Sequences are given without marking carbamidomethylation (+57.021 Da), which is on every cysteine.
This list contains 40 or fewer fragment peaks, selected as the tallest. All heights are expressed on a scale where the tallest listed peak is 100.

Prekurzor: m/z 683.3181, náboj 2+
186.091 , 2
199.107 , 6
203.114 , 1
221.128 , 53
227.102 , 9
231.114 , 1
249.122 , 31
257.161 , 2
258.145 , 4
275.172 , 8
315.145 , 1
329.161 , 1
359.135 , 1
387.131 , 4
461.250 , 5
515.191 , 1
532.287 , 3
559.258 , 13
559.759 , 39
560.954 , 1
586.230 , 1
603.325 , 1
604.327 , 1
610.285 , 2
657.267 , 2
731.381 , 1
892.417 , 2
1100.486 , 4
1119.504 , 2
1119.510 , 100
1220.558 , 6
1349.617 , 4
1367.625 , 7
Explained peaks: 275.172 y2 +QK, 461.250 y3 +W, 532.287 y4 +A, 603.325 y5 +A, 731.381 y6 +Q, 559.258 y9^2+ +PEC, 249.122 b2 +FT, 257.161 y2-H2O, 258.145 y2-NH3, 1100.486 y9-NH3, 231.114 b2-H2O, 221.128 a2, 329.161 int(AAW), 387.131 int(PEC), 515.191 int(PECQ), 586.230 int(PECQA), 657.267 int(PECQAA)
Candidates: {"FTPECQAAWQK": "99%"}
Monoisotopic mass: 1364.6183 Da
Intensity explained: 42%
Bonds covered: 6 of 10
Precursor neutral mass: 1364.622 Da
Stretches of unproven order: F1-T2, P3-C5, Q10-K11

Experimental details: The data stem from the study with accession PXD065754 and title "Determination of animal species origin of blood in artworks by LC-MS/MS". Peptides were generated by digestion with trypsin. The instrument was timsTOF HT.